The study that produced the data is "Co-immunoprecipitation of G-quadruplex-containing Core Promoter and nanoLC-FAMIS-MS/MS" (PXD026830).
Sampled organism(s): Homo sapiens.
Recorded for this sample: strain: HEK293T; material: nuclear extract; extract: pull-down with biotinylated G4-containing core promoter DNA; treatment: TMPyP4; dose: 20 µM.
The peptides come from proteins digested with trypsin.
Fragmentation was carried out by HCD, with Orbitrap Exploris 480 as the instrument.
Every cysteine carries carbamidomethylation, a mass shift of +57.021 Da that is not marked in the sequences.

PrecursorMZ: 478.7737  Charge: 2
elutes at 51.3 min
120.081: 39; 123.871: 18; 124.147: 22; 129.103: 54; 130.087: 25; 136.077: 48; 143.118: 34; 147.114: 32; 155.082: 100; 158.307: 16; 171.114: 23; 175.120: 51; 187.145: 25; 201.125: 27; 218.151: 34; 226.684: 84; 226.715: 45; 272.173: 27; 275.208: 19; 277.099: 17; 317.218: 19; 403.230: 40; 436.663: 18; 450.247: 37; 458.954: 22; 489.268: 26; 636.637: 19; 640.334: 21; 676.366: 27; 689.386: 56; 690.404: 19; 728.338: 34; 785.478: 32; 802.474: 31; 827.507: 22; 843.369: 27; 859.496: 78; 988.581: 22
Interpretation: PGISIGDVAK (50%) or PGLSIGDVAK (50%)
Explained peaks (top candidate):
129.103 y1-H2O
130.087 y1-NH3
147.114 y1
155.082 b2
201.125 y2-NH3
218.151 y2
317.218 y3
489.268 y5
640.334 b7
689.386 y7
802.474 y8
859.496 y9